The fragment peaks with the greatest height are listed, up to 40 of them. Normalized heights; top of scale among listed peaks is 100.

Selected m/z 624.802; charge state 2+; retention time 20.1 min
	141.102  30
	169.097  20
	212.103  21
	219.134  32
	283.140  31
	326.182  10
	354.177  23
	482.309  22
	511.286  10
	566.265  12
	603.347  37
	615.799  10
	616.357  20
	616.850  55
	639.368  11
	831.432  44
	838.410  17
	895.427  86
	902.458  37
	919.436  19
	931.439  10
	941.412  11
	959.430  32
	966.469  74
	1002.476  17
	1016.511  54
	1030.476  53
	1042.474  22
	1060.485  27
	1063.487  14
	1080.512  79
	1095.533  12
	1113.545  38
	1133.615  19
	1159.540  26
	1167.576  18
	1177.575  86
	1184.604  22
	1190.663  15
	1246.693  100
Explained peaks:
219.134,y2 +TV
838.410,y7
895.427,y8 +G
966.469,y9 +A
1080.512,y10 +N
169.097,b2 +AP
283.140,b3 +N
354.177,b4 +A
1030.476,b10
566.265,b11(2+) +T
831.432,y8-64
1016.511,y10-64
1063.487,y10-17
141.102,a2
326.182,a4
1002.476,a10
615.799,parent-18(2+)
212.103,internal-PN
Top candidate: APNAGSRM[Oxidation]TQTV (prob. 0.99)
Calculated mass: 1247.5928 Da
Share of listed intensity explained: 49%
Bonds covered: 6 of 11
Source protein: Peroxisomal multifunctional enzyme type 2 (HSD17B4, P51659)
Protein positions: 193-204
Organism: Homo sapiens
Measured neutral mass: 1247.589 Da
Stretches of unproven order: A1-P2, S6-Q10

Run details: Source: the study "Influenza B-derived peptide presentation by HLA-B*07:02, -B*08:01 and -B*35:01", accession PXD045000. The sample material stems from Homo sapiens. Sample details: strain: C1R.B*07:02; material: B-lymphoblastoid cells; genotype: transfected with HLA-B*07:02; treatment: uninfected; extract: HLA class I peptides immunopurified with W6/32 antibody; fraction: pool 8. A protease was not used on the sample before the peptides were measured. Instrument for these spectra: Q Exactive.